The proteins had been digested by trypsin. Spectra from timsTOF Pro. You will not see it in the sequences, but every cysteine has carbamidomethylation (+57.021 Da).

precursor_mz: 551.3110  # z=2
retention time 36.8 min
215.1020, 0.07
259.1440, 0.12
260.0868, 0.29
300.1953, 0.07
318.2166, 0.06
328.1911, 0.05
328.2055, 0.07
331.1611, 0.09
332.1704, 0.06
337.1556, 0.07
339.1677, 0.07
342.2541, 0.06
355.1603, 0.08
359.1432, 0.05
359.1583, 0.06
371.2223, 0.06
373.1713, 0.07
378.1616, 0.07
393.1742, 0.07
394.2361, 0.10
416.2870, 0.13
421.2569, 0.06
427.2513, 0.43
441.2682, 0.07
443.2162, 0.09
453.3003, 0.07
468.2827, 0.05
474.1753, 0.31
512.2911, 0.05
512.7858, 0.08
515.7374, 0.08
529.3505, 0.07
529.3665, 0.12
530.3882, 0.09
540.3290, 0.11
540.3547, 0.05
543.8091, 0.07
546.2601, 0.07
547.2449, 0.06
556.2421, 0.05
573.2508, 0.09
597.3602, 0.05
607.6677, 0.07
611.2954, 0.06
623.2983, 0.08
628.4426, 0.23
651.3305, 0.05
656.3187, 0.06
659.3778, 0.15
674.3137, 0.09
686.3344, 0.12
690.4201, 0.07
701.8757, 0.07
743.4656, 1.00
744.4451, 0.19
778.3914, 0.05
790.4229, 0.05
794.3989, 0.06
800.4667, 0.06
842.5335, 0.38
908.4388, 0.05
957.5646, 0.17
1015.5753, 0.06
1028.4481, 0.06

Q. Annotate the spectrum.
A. 215.10 = internal DV; 260.09 = b3; 300.20 = y3-NH3; 331.16 = a4; 359.16 = b4; 416.29 = y4; 427.25 = internal VDVL; 474.18 = b5; 529.37 = y5; 573.25 = b6; 628.44 = y6; 686.33 = b7; 743.47 = y7; 842.53 = y8; 957.56 = y9

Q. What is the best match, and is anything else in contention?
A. {"SGDVDVLVLGK": 0.99}

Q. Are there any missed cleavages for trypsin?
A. No site was missed.

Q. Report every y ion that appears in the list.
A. y4, y5, y6, y7, y8 and y9.

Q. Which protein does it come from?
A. Electron transfer flavoprotein subunit alpha (CCNA_00763, A0A0H3C7R1), residues 29 to 39.

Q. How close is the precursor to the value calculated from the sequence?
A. Calc. m/z 551.3111, error -0.3 ppm.